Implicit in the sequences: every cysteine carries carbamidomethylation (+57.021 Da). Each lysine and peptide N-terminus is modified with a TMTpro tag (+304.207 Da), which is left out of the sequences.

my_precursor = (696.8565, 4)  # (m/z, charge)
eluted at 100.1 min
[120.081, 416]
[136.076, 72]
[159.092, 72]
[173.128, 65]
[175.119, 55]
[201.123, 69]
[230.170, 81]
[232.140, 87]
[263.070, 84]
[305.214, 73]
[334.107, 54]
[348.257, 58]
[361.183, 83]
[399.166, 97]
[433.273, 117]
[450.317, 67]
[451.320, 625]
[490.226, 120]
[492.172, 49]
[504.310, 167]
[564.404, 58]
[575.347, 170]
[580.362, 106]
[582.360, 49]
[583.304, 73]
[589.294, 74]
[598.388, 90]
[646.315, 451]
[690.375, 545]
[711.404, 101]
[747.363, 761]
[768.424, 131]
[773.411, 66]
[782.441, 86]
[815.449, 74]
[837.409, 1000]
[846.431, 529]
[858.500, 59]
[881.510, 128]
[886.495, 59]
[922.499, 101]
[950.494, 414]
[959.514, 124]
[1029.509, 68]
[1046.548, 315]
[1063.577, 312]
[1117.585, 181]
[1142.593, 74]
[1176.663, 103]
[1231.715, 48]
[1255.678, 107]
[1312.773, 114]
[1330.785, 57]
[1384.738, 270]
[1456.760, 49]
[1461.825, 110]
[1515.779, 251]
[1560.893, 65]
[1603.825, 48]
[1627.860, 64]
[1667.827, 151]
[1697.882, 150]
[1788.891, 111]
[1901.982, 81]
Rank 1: QAADM(+15.99)ILLDDNFASIVTGVEEGR
Posterior probability: 99%
Other candidates: none close
Formula: C113[13C]7H195N29[15N]2O42S
Explained intensity: 66%
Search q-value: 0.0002
Order not fixed by the main ion series: D9-F12
Peak labels: Imm-F at 120.08, SI-CO internal at 173.13, y(1)+ at 175.12, SI internal at 201.12, y(2)+ at 232.14, DM(+15.99) internal at 263.07, tag ion at 305.21, ADM(+15.99) internal at 334.11, y(3)+ at 361.18, b(1)+ at 433.27, y(4)+ at 490.23, DDNF internal at 492.17, b(2)+ at 504.31, b(3)+ at 575.35, y(5)+ at 589.29, y(6)+ at 646.32, b(4)+ at 690.38, y(7)+ at 747.36, b(5)-CH4SO+ at 773.41, b(5)+ at 837.41, y(8)+ at 846.43, b(6)-CH4SO+ at 886.50, a(6)+ at 922.50, b(6)+ at 950.49, y(9)+ at 959.51, y(10)+ at 1046.55, b(7)+ at 1063.58, y(11)+ at 1117.59, b(8)+ at 1176.66, b(11)-CH4SO+ at 1456.76, b(12)-CH4SO+ at 1603.83, b(12)+ at 1667.83

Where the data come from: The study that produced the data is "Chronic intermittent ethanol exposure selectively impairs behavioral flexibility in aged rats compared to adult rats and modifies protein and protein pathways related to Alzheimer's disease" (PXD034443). The sample originates from Rattus norvegicus. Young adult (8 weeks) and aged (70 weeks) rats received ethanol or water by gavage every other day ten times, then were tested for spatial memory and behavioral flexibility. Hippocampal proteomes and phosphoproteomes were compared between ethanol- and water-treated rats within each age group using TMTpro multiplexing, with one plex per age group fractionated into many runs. Enzymatic digestion was performed using trypsin. Spectra were acquired on Q Exactive HF.